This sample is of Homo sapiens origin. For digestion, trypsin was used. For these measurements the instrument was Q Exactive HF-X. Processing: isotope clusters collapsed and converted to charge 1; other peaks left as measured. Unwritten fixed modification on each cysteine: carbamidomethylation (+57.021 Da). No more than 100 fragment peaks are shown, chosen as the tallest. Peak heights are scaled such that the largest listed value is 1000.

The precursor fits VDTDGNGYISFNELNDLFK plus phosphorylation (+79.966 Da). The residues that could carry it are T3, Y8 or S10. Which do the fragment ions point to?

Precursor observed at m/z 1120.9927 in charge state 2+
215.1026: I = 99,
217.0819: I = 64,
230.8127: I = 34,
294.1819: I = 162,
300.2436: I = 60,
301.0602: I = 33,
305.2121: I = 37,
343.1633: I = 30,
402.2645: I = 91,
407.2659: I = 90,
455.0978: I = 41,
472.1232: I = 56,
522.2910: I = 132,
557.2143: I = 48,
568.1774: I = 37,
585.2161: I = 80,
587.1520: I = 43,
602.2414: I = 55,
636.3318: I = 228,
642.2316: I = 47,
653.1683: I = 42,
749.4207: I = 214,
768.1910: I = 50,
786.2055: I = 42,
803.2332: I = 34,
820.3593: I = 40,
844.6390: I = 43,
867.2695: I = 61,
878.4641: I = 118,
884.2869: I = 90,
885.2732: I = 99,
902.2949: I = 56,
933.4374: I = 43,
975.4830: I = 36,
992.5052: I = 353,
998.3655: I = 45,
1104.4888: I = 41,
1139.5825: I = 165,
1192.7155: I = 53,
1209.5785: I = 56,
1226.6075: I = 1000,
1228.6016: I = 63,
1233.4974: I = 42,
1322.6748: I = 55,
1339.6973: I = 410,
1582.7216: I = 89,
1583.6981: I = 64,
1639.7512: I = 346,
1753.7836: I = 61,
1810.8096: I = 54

It is on Y8, making the peptide VDTDGNGY[Phospho]ISFNELNDLFK. Modification at Y8 explains b8 at 902.2949, y10 at 1226.6075 and y11 at 1339.6973; modification at S10 does not. A modification at Y8 accounts for y12 at 1582.7216, y13 at 1639.7512 and y14 at 1753.7836, whereas one at T3 does not.

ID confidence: 99%
Fragment assignments: [(294.1819, "y2"), (407.2659, "y3"), (522.2910, "y4"), (636.3318, "y5"), (749.4207, "y6"), (878.4641, "y7"), (992.5052, "y8"), (1139.5825, "y9"), (1226.6075, "y10"), (1339.6973, "y11"), (1582.7216, "y12"), (1639.7512, "y13"), (1753.7836, "y14"), (1810.8096, "y15"), (215.1026, "b2"), (602.2414, "b6"), (902.2949, "b8"), (975.4830, "y8-NH3"), (1209.5785, "y10-NH3"), (1322.6748, "y11-NH3"), (585.2161, "b6-NH3"), (642.2316, "b7-NH3"), (884.2869, "b8-H2O"), (885.2732, "b8-NH3"), (217.0819, "int DT"), (301.0602, "int GY[Phospho]"), (343.1633, "int LND"), (472.1232, "int GNGY[Phospho]")]